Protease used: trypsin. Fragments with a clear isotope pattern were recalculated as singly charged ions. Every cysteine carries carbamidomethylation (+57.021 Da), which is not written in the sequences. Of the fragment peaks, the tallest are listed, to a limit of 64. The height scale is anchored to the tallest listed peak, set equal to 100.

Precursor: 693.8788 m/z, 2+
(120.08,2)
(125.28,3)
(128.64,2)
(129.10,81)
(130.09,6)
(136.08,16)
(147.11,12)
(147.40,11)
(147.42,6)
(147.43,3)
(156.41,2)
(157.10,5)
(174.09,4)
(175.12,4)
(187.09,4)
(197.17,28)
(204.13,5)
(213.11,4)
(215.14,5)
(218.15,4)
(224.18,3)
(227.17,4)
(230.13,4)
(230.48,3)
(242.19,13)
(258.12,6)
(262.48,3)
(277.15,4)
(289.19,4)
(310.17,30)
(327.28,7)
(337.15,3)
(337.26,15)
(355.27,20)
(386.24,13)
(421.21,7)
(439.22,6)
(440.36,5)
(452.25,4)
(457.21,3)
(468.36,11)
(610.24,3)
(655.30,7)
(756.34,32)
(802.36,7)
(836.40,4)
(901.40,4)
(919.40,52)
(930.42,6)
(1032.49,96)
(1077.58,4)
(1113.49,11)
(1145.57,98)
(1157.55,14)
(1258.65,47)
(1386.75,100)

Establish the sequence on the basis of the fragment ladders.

A neutral mass of 1385.743 Da follows from the precursor at m/z 693.8788 with charge 2+.

The y ions, taken from the C-terminus, build up from water plus a proton (19.018):
y1 147.11: +128.09 = K
y2 310.17: +163.06 = Y
y3 439.22: +129.05 = E
y5 655.30: +216.08 = a gap that may be D + T, or E + S (this step gives no order)
y6 756.34: +101.04 = T
y7 919.40: +163.06 = Y
y8 1032.49: +113.09 = L/I
y9 1145.57: +113.08 = L/I
y10 1258.65: +113.08 = L/I
Beyond the last y ion, up to the whole peptide (MH+): 128.10 = K

b-ion series, N-terminus onward, starting at 1.007 (a proton):
b2 242.19: +241.18 = a gap that may be K + L/I (this step gives no order)
b3 355.27: +113.08 = L/I
b4 468.36: +113.09 = L/I
b? 1077.58: +609.22 = a gap, not read here
Whole peptide (MH+, less water) minus the last b ion: 291.16 = a gap that may be K + Y (this step gives no order)

Result: KLLLYT{216.08}EYK, incomplete where a mass is shown. L is written for L/I.

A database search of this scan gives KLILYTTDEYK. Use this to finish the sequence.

216.08 Da is TD, whose residues add up to 216.075.
Peptide mass: 1385.744 Da (calculated).

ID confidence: high, 99%
Assignments: 147.11 y1, 310.17 y2, 439.22 y3, 655.30 y5, 756.34 y6, 919.40 y7, 1032.49 y8, 1145.57 y9, 1258.65 y10, 242.19 b2, 355.27 b3, 468.36 b4, 1077.58 b9, 129.10 y1-H2O, 130.09 y1-NH3, 421.21 y3-H2O, 901.40 y7-H2O, 224.18 b2-H2O, 337.26 b3-H2O, 327.28 a3, 440.36 a4, 1386.75 precursor, 227.17 internal-LI, 277.15 internal-LY, 136.08 imm Y